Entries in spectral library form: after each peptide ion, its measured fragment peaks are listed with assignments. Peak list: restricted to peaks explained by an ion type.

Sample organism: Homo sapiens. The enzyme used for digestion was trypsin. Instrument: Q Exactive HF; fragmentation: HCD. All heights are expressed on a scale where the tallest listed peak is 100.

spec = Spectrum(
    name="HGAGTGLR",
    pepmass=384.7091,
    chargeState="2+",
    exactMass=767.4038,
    mz=[131.081, 158.092, 159.076, 167.093, 175.119, 195.087, 216.098, 248.114, 266.125, 271.176, 328.198, 375.705, 429.246, 481.215, 503.293, 574.330, 613.344, 614.324, 631.352],
    intensity=[4, 14, 11, 10, 44, 31, 2, 7, 3, 3, 3, 6, 2, 6, 10, 26, 4, 4, 100],
    annotation=["GT-CO internal", "y1-NH3+", "GT internal", "a2+", "y1+", "b2+", "GTG internal", "b3-H2O+", "b3+", "y2-NH3+", "y3-NH3+", "precursor-H2O++", "y4-NH3+", "b6+", "y5+", "y6+", "y7-H2O+", "y7-NH3+", "y7+"]
)
Match confidence: 99%

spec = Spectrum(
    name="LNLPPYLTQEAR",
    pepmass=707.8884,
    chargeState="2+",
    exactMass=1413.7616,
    mz=[136.075, 158.092, 167.118, 175.119, 183.149, 195.113, 197.128, 200.139, 201.087, 211.107, 211.144, 215.139, 228.134, 233.128, 246.156, 261.123, 325.187, 341.218, 358.178, 489.255, 503.256, 528.776, 537.782, 604.304, 717.389, 880.448, 977.503, 1057.534, 1074.557, 1187.640],
    intensity=[10, 2, 3, 9, 6, 3, 2, 8, 2, 12, 4, 2, 72, 5, 10, 6, 3, 5, 3, 22, 2, 2, 100, 11, 12, 10, 53, 6, 75, 6],
    annotation=["imm. Y", "y1-NH3+", "PP-CO internal", "y1+", "LP-CO internal", "PP internal", "LT-H2O internal", "a2+", "EA internal", "b2-NH3+", "LP internal", "LT internal", "b2+", "PY-CO internal", "y2+", "PY internal", "NLP internal", "b3+", "PPY internal", "y8++", "y4+", "y9-H2O++", "y9++", "y5+", "y6+", "y7+", "y8+", "y9-NH3+", "y9+", "y10+"]
)
Match confidence: 99%

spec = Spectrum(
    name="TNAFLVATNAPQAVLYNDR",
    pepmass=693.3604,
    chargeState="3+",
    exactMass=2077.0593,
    mz=[120.081, 136.076, 143.118, 171.113, 175.119, 216.098, 226.119, 261.160, 278.114, 287.135, 297.156, 358.174, 396.226, 404.189, 434.202, 530.265, 538.281, 547.287, 567.252, 646.357, 680.336, 779.404, 850.441, 978.500, 1075.553],
    intensity=[71, 92, 14, 15, 67, 62, 46, 20, 31, 64, 30, 19, 11, 16, 15, 14, 36, 17, 49, 14, 74, 44, 63, 24, 100],
    annotation=["imm. F", "imm. Y", "VA-CO internal", "VA internal", "y1+", "b2+", "PQ internal", "FL internal", "YN internal", "b3+", "APQ internal", "ATNA internal", "PQAV internal", "y3+", "b4+", "b5-NH3+", "y9++", "b5+", "y4+", "b6+", "y5+", "y6+", "y7+", "y8+", "y9+"]
)
Match confidence: 99%

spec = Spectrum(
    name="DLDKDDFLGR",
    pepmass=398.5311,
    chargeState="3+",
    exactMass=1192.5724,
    mz=[120.081, 158.093, 175.119, 201.123, 215.114, 232.140, 345.225, 483.237, 492.293, 607.321, 684.281, 702.296, 722.345],
    intensity=[100, 9, 35, 73, 11, 47, 40, 8, 15, 16, 16, 11, 32],
    annotation=["imm. F", "y1-NH3+", "y1+", "a2+", "y2-NH3+", "y2+", "y3+", "y8++", "y4+", "y5+", "b6-H2O+", "b6+", "y6+"]
)
Match confidence: 99%

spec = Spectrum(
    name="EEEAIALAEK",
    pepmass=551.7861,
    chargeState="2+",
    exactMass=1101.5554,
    mz=[129.102, 130.086, 147.113, 231.098, 241.081, 256.166, 258.144, 259.093, 276.156, 347.193, 370.124, 385.206, 441.162, 460.276, 531.313, 644.399, 715.434, 844.475],
    intensity=[100, 45, 78, 56, 81, 21, 31, 19, 22, 53, 61, 27, 33, 29, 87, 50, 37, 24],
    annotation=["y1-H2O+", "y1-NH3+", "y1+", "a2+", "b2-H2O+", "AIA internal", "y2-H2O+", "b2+", "y2+", "y3+", "b3-H2O+", "EAIA internal", "b4-H2O+", "y4+", "y5+", "y6+", "y7+", "y8+"]
)
Match confidence: 99%